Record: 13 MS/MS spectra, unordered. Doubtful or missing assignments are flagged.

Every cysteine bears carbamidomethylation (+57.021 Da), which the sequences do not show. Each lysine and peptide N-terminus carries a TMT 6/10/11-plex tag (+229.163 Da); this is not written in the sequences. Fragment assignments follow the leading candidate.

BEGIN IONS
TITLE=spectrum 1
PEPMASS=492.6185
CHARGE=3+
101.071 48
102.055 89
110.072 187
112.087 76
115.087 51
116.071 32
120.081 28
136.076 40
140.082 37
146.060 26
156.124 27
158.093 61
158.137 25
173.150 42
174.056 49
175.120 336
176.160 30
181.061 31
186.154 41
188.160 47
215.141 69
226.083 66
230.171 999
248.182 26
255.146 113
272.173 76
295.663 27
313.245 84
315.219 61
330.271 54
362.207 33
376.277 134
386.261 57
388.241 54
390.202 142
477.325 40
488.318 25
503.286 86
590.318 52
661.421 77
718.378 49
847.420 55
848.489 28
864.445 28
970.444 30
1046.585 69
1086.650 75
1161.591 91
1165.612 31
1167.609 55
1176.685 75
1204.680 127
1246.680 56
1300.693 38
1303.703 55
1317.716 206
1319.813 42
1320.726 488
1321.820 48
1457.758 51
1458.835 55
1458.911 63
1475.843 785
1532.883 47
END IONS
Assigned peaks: 101.07 -> Q immonium, 102.06 -> E immonium, 112.09 -> R-NH3 immonium, 158.09 -> y1-NH3, 175.12 -> y1, 230.17 -> tag ion, 255.15 -> y2-NH3, 272.17 -> y2, 315.22 -> y3++, 362.21 -> a1, 390.20 -> b1, 503.29 -> b2, 590.32 -> b3, 718.38 -> b4, 847.42 -> b5, 1086.65 -> y7, 1176.69 -> a6, 1204.68 -> b6, 1475.84 -> parent
First choice: CLSQEKPR (secure, 99%)
Bond coverage: 7 of 7

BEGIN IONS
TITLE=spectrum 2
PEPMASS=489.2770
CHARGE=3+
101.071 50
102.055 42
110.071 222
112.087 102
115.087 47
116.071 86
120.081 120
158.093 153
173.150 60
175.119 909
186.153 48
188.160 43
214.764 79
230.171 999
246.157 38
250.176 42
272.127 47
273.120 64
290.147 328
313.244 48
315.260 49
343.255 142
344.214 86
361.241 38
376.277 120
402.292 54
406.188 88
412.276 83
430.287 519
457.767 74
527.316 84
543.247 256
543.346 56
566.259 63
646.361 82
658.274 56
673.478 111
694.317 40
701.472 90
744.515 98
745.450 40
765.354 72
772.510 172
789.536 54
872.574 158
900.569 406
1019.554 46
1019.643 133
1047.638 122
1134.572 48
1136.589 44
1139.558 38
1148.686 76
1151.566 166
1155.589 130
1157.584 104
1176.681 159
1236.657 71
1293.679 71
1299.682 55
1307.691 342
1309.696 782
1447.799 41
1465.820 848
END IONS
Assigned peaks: 101.07 -> Q immonium, 102.06 -> E immonium, 112.09 -> R-NH3 immonium, 120.08 -> F immonium, 158.09 -> y1-NH3, 175.12 -> y1, 230.17 -> tag ion, 273.12 -> y2-NH3, 290.15 -> y2, 344.21 -> b1, 566.26 -> y4, 646.36 -> b7++, 673.48 -> a2, 694.32 -> y5, 701.47 -> b2, 744.52 -> a3, 765.35 -> y6, 772.51 -> b3, 872.57 -> a4, 900.57 -> b4, 1019.64 -> a5, 1047.64 -> b5, 1148.69 -> a6, 1176.68 -> b6, 1465.82 -> parent
First choice: NKAQFEDR (secure, 99%)
Bond coverage: 7 of 7

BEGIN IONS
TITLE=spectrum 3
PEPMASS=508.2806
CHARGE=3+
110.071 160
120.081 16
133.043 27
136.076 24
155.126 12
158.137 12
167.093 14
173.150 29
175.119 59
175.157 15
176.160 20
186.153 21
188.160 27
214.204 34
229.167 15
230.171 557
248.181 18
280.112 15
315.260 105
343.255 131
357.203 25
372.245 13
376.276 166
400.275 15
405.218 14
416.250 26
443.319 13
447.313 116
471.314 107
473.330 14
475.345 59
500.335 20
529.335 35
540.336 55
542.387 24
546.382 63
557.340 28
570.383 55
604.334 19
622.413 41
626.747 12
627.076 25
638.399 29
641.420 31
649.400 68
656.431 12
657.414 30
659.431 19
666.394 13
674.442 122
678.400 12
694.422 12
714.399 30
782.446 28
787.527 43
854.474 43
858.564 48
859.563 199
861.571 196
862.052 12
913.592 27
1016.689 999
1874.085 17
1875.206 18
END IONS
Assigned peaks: 110.07 -> H immonium, 120.08 -> F immonium, 133.04 -> C(cam) immonium, 230.17 -> tag ion, 315.26 -> a1, 343.26 -> b1, 376.28 -> y1, 400.28 -> b2, 475.35 -> y2, 540.34 -> b4-CH4SO, 604.33 -> b4, 622.41 -> y3, 782.45 -> y4
First choice: LGM[Oxidation]GHCFVK (secure, 99%)
Bond coverage: 7 of 8

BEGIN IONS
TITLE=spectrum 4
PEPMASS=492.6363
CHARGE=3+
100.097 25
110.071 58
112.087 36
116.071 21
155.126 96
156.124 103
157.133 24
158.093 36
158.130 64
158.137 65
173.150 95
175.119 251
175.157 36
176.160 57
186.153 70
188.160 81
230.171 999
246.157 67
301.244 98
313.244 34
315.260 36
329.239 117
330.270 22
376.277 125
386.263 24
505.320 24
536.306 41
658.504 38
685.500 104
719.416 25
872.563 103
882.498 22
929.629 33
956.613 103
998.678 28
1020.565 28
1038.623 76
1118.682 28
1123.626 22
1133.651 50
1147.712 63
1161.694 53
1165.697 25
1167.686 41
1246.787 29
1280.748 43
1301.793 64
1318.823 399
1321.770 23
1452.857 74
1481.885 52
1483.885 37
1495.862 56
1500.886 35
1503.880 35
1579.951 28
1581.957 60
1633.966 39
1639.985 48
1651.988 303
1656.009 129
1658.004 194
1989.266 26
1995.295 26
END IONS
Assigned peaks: 112.09 -> R-NH3 immonium, 158.09 -> y1-NH3, 175.12 -> y1, 230.17 -> tag ion, 315.26 -> a1, 998.68 -> b5, 1020.57 -> y7, 1133.65 -> y8, 1301.79 -> b8
First choice: ILGQKSTDR (probable, 90%)
Bond coverage: 4 of 8

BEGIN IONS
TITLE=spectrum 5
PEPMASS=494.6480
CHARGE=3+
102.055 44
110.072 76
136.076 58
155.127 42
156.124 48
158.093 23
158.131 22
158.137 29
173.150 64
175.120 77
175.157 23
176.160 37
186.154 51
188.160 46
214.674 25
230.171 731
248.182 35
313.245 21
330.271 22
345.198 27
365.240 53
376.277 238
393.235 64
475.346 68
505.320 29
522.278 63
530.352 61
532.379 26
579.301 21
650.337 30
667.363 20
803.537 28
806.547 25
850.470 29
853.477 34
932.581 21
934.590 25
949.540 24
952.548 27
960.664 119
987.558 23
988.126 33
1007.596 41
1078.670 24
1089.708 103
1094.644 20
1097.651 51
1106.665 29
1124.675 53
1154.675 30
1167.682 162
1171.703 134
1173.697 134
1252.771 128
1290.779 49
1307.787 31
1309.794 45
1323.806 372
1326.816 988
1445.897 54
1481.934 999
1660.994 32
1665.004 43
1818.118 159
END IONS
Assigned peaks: 102.06 -> E immonium, 136.08 -> Y immonium, 230.17 -> tag ion, 365.24 -> a1, 376.28 -> y1, 393.24 -> b1, 475.35 -> y2, 522.28 -> b2, 579.30 -> b3, 650.34 -> b4, 960.66 -> y5, 1007.60 -> b5, 1078.67 -> a6, 1089.71 -> y6, 1106.67 -> b6, 1481.93 -> parent
First choice: YEGAKVK (probable, 90%)
Bond coverage: 6 of 6

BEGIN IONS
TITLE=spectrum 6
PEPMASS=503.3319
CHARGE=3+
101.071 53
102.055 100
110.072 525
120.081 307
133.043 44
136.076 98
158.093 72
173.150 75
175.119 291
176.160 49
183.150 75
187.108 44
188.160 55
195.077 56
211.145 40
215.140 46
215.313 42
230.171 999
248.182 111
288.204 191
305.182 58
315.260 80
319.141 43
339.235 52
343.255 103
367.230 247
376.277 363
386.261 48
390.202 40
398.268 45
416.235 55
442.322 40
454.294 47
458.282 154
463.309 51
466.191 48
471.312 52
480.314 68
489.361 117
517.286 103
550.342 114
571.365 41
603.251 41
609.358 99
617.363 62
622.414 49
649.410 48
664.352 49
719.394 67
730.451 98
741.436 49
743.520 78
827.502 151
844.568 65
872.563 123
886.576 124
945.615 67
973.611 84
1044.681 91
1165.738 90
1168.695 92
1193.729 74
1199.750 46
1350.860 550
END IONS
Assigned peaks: 120.08 -> F immonium, 230.17 -> tag ion, 315.26 -> a1, 343.26 -> b1, 376.28 -> y1, 622.41 -> y3, 886.58 -> b4, 1165.74 -> y6
First choice: LKADVFK (uncertain, 45%) / IAKDVFK (outside chance, 15%) / anything else (uncertain, 40%)
The evidence is split between these peptides.

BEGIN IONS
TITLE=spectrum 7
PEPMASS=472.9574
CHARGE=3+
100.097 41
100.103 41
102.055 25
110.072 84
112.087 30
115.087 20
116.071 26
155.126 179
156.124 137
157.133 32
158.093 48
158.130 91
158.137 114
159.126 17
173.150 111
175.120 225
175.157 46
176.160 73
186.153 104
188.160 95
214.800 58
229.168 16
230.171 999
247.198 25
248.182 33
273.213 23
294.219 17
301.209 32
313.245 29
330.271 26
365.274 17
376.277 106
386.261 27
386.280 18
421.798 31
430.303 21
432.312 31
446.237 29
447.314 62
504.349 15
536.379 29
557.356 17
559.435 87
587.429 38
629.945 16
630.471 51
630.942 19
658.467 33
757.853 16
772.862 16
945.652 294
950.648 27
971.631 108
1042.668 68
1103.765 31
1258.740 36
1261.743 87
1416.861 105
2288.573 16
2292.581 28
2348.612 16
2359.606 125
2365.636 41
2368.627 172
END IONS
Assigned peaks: 102.06 -> E immonium, 112.09 -> R-NH3 immonium, 158.09 -> y1-NH3, 175.12 -> y1, 230.17 -> tag ion, 273.21 -> a1, 301.21 -> b1, 386.28 -> b3++, 421.80 -> b4++, 446.24 -> y4, 557.36 -> b7++, 630.47 -> a2, 658.47 -> b2, 971.63 -> b5, 1042.67 -> b6, 1416.86 -> parent
First choice: AKLAEAAER (probable, 90%)
Bond coverage: 8 of 8

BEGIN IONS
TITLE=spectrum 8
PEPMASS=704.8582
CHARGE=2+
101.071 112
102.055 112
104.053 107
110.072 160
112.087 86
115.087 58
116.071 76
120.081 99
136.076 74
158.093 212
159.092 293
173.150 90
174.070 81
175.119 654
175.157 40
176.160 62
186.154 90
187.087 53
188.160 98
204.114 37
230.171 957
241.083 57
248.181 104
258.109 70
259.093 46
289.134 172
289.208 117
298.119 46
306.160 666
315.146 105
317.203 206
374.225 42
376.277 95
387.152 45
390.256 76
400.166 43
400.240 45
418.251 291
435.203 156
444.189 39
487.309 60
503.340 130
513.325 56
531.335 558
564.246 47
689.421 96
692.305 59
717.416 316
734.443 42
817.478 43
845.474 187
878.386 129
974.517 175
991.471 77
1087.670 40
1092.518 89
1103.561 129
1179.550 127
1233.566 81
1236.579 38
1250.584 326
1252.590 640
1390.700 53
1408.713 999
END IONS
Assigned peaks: 101.07 -> Q immonium, 102.06 -> E immonium, 104.05 -> M immonium, 112.09 -> R-NH3 immonium, 158.09 -> y1-NH3, 159.09 -> W immonium, 175.12 -> y1, 230.17 -> tag ion, 241.08 -> int(EE-H2O), 258.11 -> int(QE), 259.09 -> int(EE), 289.13 -> y2-NH3, 289.21 -> a1, 306.16 -> y2, 315.15 -> int(WQ), 317.20 -> b1, 387.15 -> int(QEE), 390.26 -> a2, 400.24 -> b2-H2O, 418.25 -> b2, 435.20 -> y3, 444.19 -> int(WQE), 503.34 -> a3, 513.33 -> b3-H2O, 531.34 -> b3, 564.25 -> y4, 689.42 -> a4, 692.31 -> y5, 717.42 -> b4, 817.48 -> a5, 845.47 -> b5, 878.39 -> y6, 974.52 -> b6, 991.47 -> y7, 1092.52 -> y8, 1103.56 -> b7, 1408.71 -> parent
First choice: STLWQEEMR (secure, 99%)
Bond coverage: 8 of 8

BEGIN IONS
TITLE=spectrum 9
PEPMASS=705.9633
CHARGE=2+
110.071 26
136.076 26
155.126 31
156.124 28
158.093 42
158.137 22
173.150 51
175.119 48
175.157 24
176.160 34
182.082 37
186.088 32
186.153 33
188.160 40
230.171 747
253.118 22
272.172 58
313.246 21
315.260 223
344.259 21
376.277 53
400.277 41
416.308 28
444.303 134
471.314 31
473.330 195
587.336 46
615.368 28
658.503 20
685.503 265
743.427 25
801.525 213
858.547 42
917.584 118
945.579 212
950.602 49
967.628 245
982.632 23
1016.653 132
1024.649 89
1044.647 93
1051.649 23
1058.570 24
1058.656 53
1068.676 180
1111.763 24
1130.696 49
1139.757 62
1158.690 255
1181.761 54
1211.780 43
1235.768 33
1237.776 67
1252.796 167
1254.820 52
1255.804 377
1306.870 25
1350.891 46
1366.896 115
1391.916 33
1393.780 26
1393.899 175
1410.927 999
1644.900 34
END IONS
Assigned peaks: 158.09 -> y1-NH3, 175.12 -> y1, 230.17 -> tag ion, 272.17 -> y2, 315.26 -> a1, 416.31 -> a2, 444.30 -> b2, 950.60 -> y6-NH3, 967.63 -> y6, 1051.65 -> y7-NH3, 1068.68 -> y7, 1111.76 -> a6, 1139.76 -> b6, 1410.93 -> parent
First choice: ITPIQKPR (probable, 95%)
Bond coverage: 4 of 7

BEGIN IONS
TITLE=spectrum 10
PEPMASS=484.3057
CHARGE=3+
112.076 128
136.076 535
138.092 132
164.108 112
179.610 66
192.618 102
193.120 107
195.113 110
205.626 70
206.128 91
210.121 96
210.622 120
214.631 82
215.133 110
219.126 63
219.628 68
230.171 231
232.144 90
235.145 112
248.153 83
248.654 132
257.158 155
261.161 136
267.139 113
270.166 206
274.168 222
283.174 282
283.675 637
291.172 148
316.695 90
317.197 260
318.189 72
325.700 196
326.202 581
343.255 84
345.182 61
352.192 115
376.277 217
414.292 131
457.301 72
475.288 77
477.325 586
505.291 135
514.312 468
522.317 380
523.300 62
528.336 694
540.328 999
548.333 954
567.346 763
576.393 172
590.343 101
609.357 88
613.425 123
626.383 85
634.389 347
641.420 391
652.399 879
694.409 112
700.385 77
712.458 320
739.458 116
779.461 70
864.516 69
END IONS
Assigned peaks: 136.08 -> Y immonium, 230.17 -> tag ion, 343.26 -> b1, 376.28 -> y1, 414.29 -> b2, 477.33 -> y2, 528.34 -> b3, 576.39 -> y3, 613.43 -> a4, 641.42 -> b4, 712.46 -> b5, 739.46 -> y4
First choice: IANLAYVTK (secure, 99%)
Bond coverage: 8 of 8

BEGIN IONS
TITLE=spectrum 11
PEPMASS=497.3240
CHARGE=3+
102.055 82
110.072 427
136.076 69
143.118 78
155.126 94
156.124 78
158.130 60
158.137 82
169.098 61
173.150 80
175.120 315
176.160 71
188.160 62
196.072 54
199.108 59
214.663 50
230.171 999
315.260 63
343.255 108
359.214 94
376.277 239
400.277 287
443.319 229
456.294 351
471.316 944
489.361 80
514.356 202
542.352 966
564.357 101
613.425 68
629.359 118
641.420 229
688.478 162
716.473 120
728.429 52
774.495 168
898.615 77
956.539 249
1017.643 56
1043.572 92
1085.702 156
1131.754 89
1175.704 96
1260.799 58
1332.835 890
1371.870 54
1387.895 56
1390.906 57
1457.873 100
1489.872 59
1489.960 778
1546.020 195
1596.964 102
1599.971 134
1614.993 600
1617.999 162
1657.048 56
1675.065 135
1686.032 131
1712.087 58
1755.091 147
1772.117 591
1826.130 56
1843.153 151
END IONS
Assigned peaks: 102.06 -> E immonium, 230.17 -> tag ion, 359.21 -> b1, 376.28 -> y1, 564.36 -> y3, 688.48 -> a2, 716.47 -> b2, 774.50 -> y5, 1131.75 -> y6, 1489.96 -> parent
First choice: EKPLSTK (favoured, 70%) / EKDAVLK (outside chance, 15%) / anything else (outside chance, 15%)
The evidence is split between these peptides.

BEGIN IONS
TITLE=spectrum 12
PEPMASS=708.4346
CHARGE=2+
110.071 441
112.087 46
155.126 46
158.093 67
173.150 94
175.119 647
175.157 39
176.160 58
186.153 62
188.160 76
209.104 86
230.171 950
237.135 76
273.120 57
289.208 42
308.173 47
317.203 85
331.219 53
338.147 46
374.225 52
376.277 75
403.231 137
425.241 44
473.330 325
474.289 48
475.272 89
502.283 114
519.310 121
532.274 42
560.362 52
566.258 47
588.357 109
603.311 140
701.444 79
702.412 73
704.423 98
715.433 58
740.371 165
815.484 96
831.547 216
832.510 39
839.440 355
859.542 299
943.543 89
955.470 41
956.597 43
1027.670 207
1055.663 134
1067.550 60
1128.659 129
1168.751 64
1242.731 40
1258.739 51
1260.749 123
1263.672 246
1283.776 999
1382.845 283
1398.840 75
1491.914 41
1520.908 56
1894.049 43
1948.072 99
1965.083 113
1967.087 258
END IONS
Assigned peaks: 230.17 -> tag ion, 331.22 -> b1, 376.28 -> y1, 473.33 -> y2, 475.27 -> b3, 560.36 -> a4, 588.36 -> b4, 701.44 -> b5, 715.43 -> y4, 815.48 -> b6, 943.54 -> b7
First choice: TGSLLNQPK (probable, 90%)
Bond coverage: 7 of 8

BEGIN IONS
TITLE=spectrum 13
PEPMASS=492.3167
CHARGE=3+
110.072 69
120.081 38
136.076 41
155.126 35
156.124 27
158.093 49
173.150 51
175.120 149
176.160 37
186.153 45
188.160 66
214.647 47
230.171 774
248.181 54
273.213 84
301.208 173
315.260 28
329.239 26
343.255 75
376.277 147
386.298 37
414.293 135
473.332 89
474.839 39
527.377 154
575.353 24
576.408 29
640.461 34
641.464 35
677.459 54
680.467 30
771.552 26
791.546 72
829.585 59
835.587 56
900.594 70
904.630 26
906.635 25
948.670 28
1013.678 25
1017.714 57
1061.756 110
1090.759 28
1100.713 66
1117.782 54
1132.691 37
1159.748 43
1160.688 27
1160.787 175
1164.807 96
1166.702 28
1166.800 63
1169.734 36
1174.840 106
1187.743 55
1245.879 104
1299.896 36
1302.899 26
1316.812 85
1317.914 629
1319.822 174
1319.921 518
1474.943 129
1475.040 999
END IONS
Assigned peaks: 158.09 -> y1-NH3, 175.12 -> y1, 230.17 -> tag ion, 315.26 -> a1, 343.26 -> b1, 386.30 -> a2, 414.29 -> b2, 575.35 -> y5, 771.55 -> b3, 900.59 -> b4, 1013.68 -> b5, 1100.71 -> b6, 1132.69 -> y8, 1159.75 -> a7, 1169.73 -> b7-H2O, 1187.74 -> b7, 1474.94 -> parent
First choice: LAKELSSLR (probable, 90%)
Bond coverage: 8 of 8

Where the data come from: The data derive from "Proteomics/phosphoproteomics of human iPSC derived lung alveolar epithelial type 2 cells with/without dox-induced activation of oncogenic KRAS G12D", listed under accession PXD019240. Sample from Homo sapiens. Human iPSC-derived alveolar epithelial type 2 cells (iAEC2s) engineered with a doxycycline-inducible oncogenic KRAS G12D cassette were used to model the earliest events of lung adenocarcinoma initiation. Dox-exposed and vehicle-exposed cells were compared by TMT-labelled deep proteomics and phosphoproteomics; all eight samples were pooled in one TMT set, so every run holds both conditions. The protease here was trypsin. Measurements were performed with Q Exactive HF-X as the instrument. Note that fragments of known charge are reported as if singly charged.